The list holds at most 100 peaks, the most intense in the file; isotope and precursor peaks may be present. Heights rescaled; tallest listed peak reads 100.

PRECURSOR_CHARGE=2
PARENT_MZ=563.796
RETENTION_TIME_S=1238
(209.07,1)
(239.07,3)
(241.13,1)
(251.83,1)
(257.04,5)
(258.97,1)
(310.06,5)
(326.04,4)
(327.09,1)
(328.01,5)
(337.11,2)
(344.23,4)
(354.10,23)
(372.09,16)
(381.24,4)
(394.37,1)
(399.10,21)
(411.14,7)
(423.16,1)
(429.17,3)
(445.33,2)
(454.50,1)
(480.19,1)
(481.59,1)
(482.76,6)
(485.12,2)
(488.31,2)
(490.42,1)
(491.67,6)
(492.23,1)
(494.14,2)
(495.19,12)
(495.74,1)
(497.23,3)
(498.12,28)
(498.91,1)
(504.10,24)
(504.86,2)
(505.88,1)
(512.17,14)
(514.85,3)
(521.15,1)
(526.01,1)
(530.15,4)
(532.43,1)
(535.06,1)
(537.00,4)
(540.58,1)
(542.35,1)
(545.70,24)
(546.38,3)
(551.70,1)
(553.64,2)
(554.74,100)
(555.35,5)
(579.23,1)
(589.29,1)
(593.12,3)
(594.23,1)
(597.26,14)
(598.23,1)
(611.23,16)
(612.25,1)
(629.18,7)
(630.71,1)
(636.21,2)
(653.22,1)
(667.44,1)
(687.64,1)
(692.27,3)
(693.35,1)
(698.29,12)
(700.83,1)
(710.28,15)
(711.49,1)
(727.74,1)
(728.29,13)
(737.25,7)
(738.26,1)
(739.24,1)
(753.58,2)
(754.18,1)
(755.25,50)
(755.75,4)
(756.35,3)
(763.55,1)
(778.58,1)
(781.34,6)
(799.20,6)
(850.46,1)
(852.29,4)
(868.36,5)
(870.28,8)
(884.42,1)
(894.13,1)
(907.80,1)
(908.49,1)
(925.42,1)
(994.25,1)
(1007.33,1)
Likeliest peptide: GSGGLGTVVAAHT
ID confidence: confident, 99%
Theoretical neutral mass: 1125.5778 Da
Intensity explained: 77%
Backbone bonds with an ion: 10 of 12
Organism: Halobacterium salinarum
Marked peaks: 239.07 [y2-H2O]; 257.04 [y2]; 310.06 [y3-H2O]; 328.01 [y3]; 354.10 [b5-H2O]; 372.09 [b5]; 399.10 [y4]; 411.14 [b6-H2O]; 429.17 [b6]; 491.67 [y11++]; 495.19 [b12-H2O++]; 498.12 [y5]; 504.10 [b12++]; 512.17 [b7-H2O]; 530.15 [b7]; 554.74 [precursor-H2O++]; 597.26 [y6]; 598.23 [y6 M+1]; 611.23 [b8-H2O]; 612.25 [b8-H2O M+1]; 629.18 [b8]; 698.29 [y7]; 710.28 [b9-H2O]; 728.29 [b9]; 737.25 [y8-H2O]; 738.26 [y8-H2O M+1]; 755.25 [y8]; 781.34 [b10-H2O]; 799.20 [b10]; 852.29 [b11-H2O]; 868.36 [y9]; 870.28 [b11]

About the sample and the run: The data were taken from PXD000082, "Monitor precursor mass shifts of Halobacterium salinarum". The study's record names Halobacterium salinarum and Homo sapiens. The sample: strain: NRC-1; material: gas vesicle-depleted cell lysate; medium: complex Halobacterium medium with trace metals (CM+). The peptides come from proteins digested with trypsin. Instrument and fragmentation method: LTQ Orbitrap, CID. Fragment tolerance: 0.5 m/z.